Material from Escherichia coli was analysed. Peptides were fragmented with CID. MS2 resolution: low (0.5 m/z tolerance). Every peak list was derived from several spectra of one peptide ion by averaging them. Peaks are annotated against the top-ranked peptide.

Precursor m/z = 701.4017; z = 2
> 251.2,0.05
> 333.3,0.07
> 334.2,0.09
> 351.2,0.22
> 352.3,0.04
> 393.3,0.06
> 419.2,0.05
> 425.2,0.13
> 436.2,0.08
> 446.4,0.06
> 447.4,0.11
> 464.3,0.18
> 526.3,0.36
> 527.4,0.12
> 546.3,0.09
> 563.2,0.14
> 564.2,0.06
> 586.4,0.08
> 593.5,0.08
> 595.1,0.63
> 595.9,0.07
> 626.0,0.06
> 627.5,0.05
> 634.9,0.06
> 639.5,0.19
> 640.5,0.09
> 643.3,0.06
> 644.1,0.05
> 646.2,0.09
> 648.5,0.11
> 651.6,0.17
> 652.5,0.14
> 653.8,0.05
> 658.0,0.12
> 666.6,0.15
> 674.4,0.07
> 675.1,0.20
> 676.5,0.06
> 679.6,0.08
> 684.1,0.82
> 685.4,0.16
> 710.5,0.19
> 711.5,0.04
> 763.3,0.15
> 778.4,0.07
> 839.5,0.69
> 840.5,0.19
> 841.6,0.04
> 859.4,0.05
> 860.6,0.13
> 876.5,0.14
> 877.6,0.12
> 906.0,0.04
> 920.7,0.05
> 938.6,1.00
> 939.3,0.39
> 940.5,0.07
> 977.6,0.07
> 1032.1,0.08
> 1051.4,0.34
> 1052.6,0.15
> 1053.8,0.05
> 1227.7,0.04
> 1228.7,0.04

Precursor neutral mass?
The expression (m/z − 1.00728) × 2 evaluates to 1400.789 Da.

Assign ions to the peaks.
425.2 [y3]; 526.3 [y4]; 639.5 [y5]; 710.5 [y6]; 839.5 [y7]; 938.6 [y8]; 1051.4 [y9]; 595.1 [y10²⁺]; 351.2 [b3]; 464.3 [b4]; 563.2 [b5]; 763.3 [b7]; 876.5 [b8]; 977.6 [b9]; 1227.7 [b11]; 333.3 [b3-H2O]; 334.2 [b3-NH3]; 446.4 [b4-H2O]; 447.4 [b4-NH3]; 546.3 [b5-NH3]; 674.4 [b6-H2O]; 859.4 [b8-NH3]; 436.2 [a4]; 352.3 [b3 iso1]; 527.4 [y4 iso1]; 564.2 [b5 iso1]; 640.5 [y5 iso1]; 711.5 [y6 iso1]; 840.5 [y7 iso1]; 1052.6 [y9 iso1]; 1228.7 [b11 iso1]

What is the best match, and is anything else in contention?
VNHLVEALTHLR [99%]

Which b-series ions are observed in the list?
b3, b4, b5, b7, b8, b9 and b11.

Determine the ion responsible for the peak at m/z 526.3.
m/z 526.3: y4, the last 4 residues (THLR), charge 1+.